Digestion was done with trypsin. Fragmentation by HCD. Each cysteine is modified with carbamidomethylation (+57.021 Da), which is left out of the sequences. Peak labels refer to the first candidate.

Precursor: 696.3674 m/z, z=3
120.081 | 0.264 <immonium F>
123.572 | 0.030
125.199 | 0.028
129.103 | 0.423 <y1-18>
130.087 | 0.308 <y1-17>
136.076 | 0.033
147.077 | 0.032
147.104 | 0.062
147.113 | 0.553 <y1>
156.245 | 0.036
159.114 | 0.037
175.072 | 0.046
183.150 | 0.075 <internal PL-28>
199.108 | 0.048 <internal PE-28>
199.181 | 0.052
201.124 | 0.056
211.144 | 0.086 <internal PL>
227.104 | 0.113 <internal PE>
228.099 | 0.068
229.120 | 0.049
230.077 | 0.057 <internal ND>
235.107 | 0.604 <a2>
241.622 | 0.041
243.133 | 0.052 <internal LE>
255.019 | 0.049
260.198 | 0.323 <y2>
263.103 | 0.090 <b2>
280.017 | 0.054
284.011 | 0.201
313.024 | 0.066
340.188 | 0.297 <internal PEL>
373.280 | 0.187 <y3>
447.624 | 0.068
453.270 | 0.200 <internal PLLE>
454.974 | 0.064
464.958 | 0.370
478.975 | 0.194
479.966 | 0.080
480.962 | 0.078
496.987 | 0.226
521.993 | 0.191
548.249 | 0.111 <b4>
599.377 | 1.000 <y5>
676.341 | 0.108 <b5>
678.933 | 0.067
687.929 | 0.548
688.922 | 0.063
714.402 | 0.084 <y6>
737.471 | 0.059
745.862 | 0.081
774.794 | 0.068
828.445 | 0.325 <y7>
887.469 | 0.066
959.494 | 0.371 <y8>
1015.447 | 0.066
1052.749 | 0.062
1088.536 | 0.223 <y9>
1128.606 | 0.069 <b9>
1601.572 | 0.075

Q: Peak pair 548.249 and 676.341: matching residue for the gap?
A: A gap of 128.092 fits lysine (K), residue mass 128.095.

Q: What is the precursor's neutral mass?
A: The expression (m/z − 1.00728) × 3 evaluates to 2086.080 Da.

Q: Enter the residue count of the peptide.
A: Length: 17 residues.

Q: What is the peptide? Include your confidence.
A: DFERKPLLEMNDPELLK
Certainty: 99%

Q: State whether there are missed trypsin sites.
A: No cut occurred after R4, so the count is 1.

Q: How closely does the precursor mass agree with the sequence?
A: The error is +1.7 ppm, given a calculated m/z of 696.3662.

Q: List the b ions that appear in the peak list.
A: b2, b4, b5 and b9.

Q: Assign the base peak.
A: That peak, m/z 599.377, is y5: the last 5 residues (PELLK), charge 1+.